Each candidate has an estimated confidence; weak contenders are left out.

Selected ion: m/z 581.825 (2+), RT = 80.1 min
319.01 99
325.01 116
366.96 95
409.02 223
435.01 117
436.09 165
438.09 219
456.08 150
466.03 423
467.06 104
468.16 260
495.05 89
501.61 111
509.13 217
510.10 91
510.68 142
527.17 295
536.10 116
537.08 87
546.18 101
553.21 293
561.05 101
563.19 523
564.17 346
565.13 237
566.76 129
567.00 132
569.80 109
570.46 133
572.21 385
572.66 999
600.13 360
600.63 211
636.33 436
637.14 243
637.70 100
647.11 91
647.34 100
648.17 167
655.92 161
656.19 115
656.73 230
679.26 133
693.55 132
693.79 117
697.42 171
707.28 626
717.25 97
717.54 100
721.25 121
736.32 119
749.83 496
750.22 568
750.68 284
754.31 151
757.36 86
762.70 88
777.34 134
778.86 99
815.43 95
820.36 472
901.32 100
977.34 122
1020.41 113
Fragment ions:
325.01 b4-H2O
409.02 y3
438.09 b5-H2O
456.08 b5
466.03 y4
467.06 y4 13C
509.13 b6-H2O
510.10 b6-H2O 13C
527.17 b6
572.66 p-H2O^2
636.33 y6
679.26 b8-H2O
697.42 b8
707.28 y7
736.32 b9-H2O
754.31 b9
820.36 y8
901.32 b10
1020.41 y10
Top candidate: AASILAGLGFDK 99%
PTMs: none
Elemental formula: C53H87N13O16
Calculated monoisotopic mass: 1161.6394 Da
Matched intensity: 39%
Neutral mass: 1161.635 Da
Residues the ladder does not order: S3-I4, G7-L8, D11-K12

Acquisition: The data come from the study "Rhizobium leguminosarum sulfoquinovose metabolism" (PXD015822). Origin (species): Rhizobium cf. leguminosarum. Experimental condition: material: whole cell lysate; treatment: sulfoquinovose. Proteins were subjected to digestion with trypsin. Tandem mass spectra were obtained on LTQ Orbitrap Elite by means of CID fragmentation. Fragments were measured at unit resolution, so match them within 0.5 m/z.